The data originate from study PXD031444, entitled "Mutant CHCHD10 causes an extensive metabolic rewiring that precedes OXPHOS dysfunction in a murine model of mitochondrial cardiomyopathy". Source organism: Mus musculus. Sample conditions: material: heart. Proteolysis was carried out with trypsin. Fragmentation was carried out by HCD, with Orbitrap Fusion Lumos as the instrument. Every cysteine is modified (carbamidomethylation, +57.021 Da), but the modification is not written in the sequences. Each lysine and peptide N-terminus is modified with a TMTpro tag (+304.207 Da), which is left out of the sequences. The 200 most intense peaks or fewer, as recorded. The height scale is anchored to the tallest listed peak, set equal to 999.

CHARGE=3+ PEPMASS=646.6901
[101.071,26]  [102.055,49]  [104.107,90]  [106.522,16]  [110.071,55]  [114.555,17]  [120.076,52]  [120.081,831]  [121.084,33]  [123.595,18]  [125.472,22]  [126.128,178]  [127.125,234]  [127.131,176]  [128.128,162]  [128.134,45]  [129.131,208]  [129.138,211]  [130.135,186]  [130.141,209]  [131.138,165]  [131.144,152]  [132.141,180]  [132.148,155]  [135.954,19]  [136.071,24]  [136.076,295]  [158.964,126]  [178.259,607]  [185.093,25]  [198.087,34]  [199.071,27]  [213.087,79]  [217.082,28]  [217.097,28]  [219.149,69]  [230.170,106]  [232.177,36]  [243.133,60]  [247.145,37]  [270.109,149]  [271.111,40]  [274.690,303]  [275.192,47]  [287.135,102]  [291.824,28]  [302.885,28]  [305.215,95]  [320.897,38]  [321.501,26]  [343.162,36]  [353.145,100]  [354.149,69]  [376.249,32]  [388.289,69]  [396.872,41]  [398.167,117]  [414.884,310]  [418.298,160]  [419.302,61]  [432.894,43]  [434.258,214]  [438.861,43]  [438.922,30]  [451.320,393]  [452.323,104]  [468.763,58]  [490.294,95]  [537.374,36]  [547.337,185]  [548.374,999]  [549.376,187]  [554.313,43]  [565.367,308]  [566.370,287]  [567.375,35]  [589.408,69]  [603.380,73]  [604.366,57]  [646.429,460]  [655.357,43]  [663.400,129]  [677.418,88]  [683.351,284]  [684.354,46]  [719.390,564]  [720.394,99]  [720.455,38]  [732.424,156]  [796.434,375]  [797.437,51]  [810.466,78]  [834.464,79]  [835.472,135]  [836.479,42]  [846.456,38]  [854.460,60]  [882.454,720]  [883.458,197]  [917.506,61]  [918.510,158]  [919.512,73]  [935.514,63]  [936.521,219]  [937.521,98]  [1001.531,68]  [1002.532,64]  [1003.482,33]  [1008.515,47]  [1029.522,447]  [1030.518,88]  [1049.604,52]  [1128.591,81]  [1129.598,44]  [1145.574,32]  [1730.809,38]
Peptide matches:
#1 ELGDYFVFDPK: 99%
Modifications: only the fixed ones
Elemental formula: C80[13C]14H138N14[15N]4O25
Calculated monoisotopic mass: 1937.0432 Da
Error: +2.7 ppm
Explained intensity: 57%
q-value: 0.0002
Organism: Mus musculus
Neutral mass: 1937.048 Da
Order not fixed by the main ion series: none
Peak labels: 451.320 y1, 548.374 y2, 274.690 y2²⁺, 663.400 y3, 810.466 y4, 434.258 b1, 547.337 b2, 604.366 b3, 719.390 b4, 882.454 b5, 1029.522 b6, 1128.591 b7, 854.460 a5, 1001.531 a6, 185.093 internal-DP-CO, 213.087 internal-DP, 219.149 internal-FV-CO, 247.145 internal-FV, 102.055 immonium E, 120.081 immonium F, 136.076 immonium Y, 305.215 tag ion, 126.128 reporter ion, 127.125 reporter ion, 127.131 reporter ion, 128.128 reporter ion, 128.134 reporter ion, 129.131 reporter ion, 129.138 reporter ion, 130.135 reporter ion, 130.141 reporter ion, 131.138 reporter ion, 131.144 reporter ion, 132.141 reporter ion, 132.148 reporter ion, 121.084 immonium F iso1, 275.192 y2²⁺ iso1, 452.323 y1 iso1, 549.376 y2 iso1, 720.394 b4 iso1, 883.458 b5 iso1, 1002.532 a6 iso1, 1030.518 b6 iso1, 1129.598 b7 iso1